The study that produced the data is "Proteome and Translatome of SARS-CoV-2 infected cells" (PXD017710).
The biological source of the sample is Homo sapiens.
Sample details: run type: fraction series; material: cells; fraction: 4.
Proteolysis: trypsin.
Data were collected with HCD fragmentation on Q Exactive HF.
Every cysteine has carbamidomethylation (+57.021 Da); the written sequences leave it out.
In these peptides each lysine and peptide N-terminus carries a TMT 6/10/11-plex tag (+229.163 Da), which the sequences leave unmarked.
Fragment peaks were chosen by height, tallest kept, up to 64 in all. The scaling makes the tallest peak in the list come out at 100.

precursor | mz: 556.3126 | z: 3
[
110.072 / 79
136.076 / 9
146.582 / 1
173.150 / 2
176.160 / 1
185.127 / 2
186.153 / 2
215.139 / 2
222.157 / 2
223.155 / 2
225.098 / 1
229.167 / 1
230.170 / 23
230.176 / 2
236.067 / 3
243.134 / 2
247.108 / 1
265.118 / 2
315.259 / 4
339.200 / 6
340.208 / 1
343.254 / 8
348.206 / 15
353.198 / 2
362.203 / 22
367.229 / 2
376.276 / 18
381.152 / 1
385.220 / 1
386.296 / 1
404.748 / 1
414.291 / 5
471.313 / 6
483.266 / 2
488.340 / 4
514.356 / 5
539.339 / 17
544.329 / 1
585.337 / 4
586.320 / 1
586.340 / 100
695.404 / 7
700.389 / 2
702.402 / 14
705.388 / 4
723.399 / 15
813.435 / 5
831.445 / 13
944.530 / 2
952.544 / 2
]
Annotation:
Imm-H	110.072
Imm-Y	136.076
internal IE-28	215.139
intact tag	230.170
internal IE	243.134
a1	315.259
b1	343.254
b5-18^2	353.198
b5^2	362.203
y1	376.276
internal AGDH	381.152
a2	386.296
b2	414.291
b3	471.313
b7^2	483.266
y2	539.339
b4	586.340
a5	695.404
y3	702.402
b5-18	705.388
b5	723.399
y4-18	813.435
y4	831.445
y5	944.530
First choice: LAGDHIEYYK
P(correct): 0.99
PTMs: only the fixed ones
Formula: C72[13C]8H121N15[15N]2O21
Precursor mass error: +1.7 ppm
Share of listed intensity explained: 84%
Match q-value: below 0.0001
Measured neutral mass: 1665.916 Da
Order taken from the database: none